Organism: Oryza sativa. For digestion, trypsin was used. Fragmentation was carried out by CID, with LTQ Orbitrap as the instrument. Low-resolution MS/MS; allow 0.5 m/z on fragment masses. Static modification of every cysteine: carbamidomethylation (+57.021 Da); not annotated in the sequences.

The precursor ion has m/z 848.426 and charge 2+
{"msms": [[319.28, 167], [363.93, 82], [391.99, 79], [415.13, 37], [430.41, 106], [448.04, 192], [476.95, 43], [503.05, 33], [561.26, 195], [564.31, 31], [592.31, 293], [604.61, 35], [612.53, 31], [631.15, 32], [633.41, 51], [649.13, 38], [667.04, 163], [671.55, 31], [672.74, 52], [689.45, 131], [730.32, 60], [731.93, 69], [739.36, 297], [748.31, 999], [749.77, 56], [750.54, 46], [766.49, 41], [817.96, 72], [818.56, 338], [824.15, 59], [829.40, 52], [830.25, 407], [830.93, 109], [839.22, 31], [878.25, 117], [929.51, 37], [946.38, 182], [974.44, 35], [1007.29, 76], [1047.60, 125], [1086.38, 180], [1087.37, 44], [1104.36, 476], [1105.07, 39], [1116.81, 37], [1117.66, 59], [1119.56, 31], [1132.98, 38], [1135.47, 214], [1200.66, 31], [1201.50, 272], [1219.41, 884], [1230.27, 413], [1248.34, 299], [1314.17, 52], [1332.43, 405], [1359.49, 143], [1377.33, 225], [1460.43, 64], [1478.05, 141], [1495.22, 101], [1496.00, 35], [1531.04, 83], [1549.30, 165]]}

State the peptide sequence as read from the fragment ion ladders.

A precursor at m/z 848.426 with charge 2+ means a neutral mass of 1694.837 Da.

From the C-terminus, the y series, with water plus one proton (19.018) as its origin:
y 319.28: +300.26 = a gap that may be H + Y, or N + W (this step gives no order)
y 448.04: +128.76 = E
y 561.26: +113.22 = L/I
y 689.45: +128.19 = K/Q
y 818.56: +129.11 = E
y 946.38: +127.82 = K/Q
y 1047.60: +101.22 = T
y 1104.36: +56.76 = G
y 1219.41: +115.05 = D
y 1332.43: +113.02 = L/I
Step from the final y ion to the whole peptide (MH+): 363.41 = residues not identified by this step

b series, read from the N-terminus, beginning at a proton (1.007):
b 363.93: +362.92 = residues not identified by this step
b 476.95: +113.02 = L/I
b 592.31: +115.36 = D
b 649.13: +56.82 = G
b 878.25: +229.12 = a gap that may be D + N, or K/Q + T (this step gives no order)
b 1007.29: +129.04 = E
b 1135.47: +128.18 = K/Q
b 1248.34: +112.87 = L/I
b 1377.33: +128.99 = E
Difference between MH+ less water and the last b ion: 300.50 = a gap that may be H + Y, or N + W (this step gives no order)

Partial sequence: [362.92]LDGT(K/Q)E(K/Q)LE[300.26]. I and L are not distinguished.

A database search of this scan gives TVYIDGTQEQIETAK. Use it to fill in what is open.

Gap 362.92 -> TVY (363.179)
Gap 300.26 -> TAK (300.180)
Its calculated mass is 1694.836 Da, and the precursor gives 1694.837.

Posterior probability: 99%
Peaks accounted for: y3 = 319.28 | b3 = 363.93 | y4 = 448.04 | b4 = 476.95 | y5 = 561.26 | a5 = 564.31 | b5 = 592.31 | b6-H2O = 631.15 | b6 = 649.13 | y12 2+ = 667.04 | y6 = 689.45 | y13-H2O 2+ = 739.36 | y13 2+ = 748.31 | y7 = 818.56 | p-H2O 2+ = 839.22 | b8 = 878.25 | y8 = 946.38 | b9 = 1007.29 | y9 = 1047.60 | y10-H2O = 1086.38 | y10 = 1104.36 | b10 = 1135.47 | y11-H2O = 1201.50 | y11 = 1219.41 | b11 = 1248.34 | y12 = 1332.43 | b12-H2O = 1359.49 | b12 = 1377.33 | b13-H2O = 1460.43